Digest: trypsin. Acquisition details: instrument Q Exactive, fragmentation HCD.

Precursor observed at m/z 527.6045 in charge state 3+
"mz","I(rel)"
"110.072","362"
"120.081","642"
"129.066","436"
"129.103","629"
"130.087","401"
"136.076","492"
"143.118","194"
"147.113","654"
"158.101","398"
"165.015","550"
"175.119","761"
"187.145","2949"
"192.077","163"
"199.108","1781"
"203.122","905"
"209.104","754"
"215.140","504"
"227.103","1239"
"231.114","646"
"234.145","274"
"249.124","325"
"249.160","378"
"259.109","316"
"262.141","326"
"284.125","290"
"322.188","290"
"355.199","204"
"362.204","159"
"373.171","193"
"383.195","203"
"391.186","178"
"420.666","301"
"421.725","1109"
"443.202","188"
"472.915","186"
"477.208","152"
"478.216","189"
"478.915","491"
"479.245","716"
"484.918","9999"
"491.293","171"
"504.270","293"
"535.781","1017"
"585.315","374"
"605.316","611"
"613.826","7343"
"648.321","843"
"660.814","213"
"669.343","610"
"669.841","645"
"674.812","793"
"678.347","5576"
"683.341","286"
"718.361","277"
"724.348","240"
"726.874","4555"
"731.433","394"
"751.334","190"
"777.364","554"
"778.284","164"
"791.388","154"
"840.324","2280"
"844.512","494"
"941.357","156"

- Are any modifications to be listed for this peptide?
  Yes, carbamidomethylation on C10.

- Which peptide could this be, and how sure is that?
  GAPEGVIDRC[+57.0215]THIR - very strong, 99%

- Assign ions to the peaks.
  484.918 -> y12 3+; 613.826 -> y10 2+; 678.347 -> y11 2+; 726.874 -> y12 2+; 199.108 -> int(PE-CO); 227.103 -> int(PE); 421.725 -> y6 2+; 535.781 -> y8 2+; 175.119 -> y1; 669.841 -> y11-NH3 2+; 605.316 -> y10-NH3 2+; 669.343 -> y11-H2O 2+; 129.066 -> b2; 585.315 -> y9 2+; 110.072 -> immonium H; 284.125 -> int(PEG); 718.361 -> y12-NH3 2+; 383.195 -> int(PEGV)